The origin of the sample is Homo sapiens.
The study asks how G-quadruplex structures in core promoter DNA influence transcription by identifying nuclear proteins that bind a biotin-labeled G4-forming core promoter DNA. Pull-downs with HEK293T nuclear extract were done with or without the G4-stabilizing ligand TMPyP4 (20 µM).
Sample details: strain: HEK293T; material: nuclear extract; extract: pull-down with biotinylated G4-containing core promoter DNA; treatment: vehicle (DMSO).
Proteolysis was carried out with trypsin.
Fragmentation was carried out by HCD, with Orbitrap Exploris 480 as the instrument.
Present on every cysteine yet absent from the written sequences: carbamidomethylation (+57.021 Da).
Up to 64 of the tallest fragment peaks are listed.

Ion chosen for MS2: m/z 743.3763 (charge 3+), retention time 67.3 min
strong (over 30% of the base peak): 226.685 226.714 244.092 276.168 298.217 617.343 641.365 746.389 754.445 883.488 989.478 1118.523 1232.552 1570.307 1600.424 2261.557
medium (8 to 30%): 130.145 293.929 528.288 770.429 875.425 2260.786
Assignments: 276.168: y2, 528.288: b5, 617.343: y5, 641.365: b6, 746.389: y6, 754.445: b7, 875.425: y7, 883.488: b8, 989.478: y8, 1118.523: y9, 1232.552: y10
Peptide matches:
#1 NKDVAIIELNENEENQVTR [high, 99%]
Mods: none
Calculated mass: 2227.1081 Da
Share of listed intensity explained: 60%
Backbone bonds with an ion: 11 of 18
Neutral mass: 2227.107 Da